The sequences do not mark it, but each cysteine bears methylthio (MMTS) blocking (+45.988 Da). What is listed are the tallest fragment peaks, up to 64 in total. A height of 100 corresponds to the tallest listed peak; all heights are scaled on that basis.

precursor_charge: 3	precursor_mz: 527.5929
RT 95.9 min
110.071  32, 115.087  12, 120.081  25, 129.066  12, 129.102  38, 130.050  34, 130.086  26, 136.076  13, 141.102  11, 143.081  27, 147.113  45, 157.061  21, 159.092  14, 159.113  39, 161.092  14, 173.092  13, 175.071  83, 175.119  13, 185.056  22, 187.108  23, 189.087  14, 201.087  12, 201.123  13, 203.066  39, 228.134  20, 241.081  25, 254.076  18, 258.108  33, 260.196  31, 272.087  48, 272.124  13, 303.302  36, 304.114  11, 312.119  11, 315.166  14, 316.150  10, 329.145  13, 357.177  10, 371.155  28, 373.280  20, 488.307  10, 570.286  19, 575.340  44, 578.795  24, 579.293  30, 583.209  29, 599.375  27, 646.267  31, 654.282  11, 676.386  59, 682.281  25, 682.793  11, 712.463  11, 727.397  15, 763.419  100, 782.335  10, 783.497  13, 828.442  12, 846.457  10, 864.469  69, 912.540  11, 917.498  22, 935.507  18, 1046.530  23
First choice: DSSVQEATSTSDILK
Confidence: 0.99
Precursor mass error: -0.5 ppm | Share of listed intensity explained: 63% | Bond coverage: 10 of 14 | Protein: Serine/arginine repetitive matrix protein 1 (Srrm1, Q52KI8) | Taxon: Mus musculus
Labelled peaks: 129.102 [y1-H2O], 130.086 [y1-NH3], 147.113 [y1], 159.113 [int SV-CO], 161.092 [int TS-CO], 173.092 [int AT], 175.071 [a2], 185.056 [b2-H2O], 187.108 [int SV], 189.087 [int TS], 201.087 [int EA], 203.066 [b2], 228.134 [int VQ], 258.108 [int QE], 260.196 [y2], 272.087 [b3-H2O], 304.114 [int TSD], 315.166 [int SVQ], 316.150 [int SDI], 329.145 [int QEA], 357.177 [int VQE], 371.155 [b4-H2O], 373.280 [y3], 488.307 [y4], 575.340 [y5], 646.267 [b6], 676.386 [y6], 763.419 [y7], 846.457 [y8-H2O], 864.469 [y8], 917.498 [y9-H2O], 935.507 [y9], 1046.530 [y10-H2O]

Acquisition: The biological material was derived from Mus musculus. The sample: strain: TSGFP trophoblast stem cell line; material: trophoblast stem cells; genotype: Tbl1x-3xFlag overexpression; treatment: PD0325901; dose: 3 µM; extract: anti-FLAG co-immunoprecipitation of nuclear extract, on-bead digest; method: Q Exactive HF. Peptides were produced with trypsin as the protease. Dissociation method: HCD.